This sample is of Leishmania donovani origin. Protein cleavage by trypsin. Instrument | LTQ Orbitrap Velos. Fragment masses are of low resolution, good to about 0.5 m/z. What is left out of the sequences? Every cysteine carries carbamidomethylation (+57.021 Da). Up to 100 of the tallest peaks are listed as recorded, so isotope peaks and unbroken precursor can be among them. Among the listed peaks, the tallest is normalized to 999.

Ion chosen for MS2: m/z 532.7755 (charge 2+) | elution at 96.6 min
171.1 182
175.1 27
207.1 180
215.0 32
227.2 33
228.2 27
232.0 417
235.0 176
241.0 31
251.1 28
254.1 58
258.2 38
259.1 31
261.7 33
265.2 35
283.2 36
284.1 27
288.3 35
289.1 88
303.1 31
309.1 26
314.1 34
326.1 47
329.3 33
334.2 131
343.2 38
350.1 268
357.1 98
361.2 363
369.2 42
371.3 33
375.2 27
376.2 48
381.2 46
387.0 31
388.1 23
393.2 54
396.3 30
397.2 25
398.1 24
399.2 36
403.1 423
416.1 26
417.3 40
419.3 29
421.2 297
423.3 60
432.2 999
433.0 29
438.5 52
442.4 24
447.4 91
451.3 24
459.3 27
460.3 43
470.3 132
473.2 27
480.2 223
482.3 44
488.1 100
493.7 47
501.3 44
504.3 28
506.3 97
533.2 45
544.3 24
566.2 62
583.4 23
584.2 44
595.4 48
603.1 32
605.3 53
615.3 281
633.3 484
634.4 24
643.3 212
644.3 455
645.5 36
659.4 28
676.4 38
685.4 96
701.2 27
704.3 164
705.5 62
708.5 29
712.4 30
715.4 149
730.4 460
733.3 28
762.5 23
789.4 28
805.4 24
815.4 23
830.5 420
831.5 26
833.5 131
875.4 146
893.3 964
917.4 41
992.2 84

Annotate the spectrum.
y(1)	175.1
a(2)	207.1
y(2)	232.0
b(2)	235.0
y(3)-H2O	343.2
b(3)	350.1
y(3)	361.2
a(4)	393.2
b(4)-H2O	403.1
b(4)	421.2
y(4)	432.2
y(4) M+1	433.0
y(9)-H2O++	480.2
a(5)	506.3
b(6)-H2O	615.3
b(6)	633.3
b(6) M+1	634.4
y(6)	644.3
y(6) M+1	645.5
b(7)	704.3
y(7)	715.4
b(8)-H2O	815.4
y(8)	830.5
y(8) M+1	831.5
b(8)	833.5

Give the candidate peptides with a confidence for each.
SFDALVAEGR
Estimated confidence: firm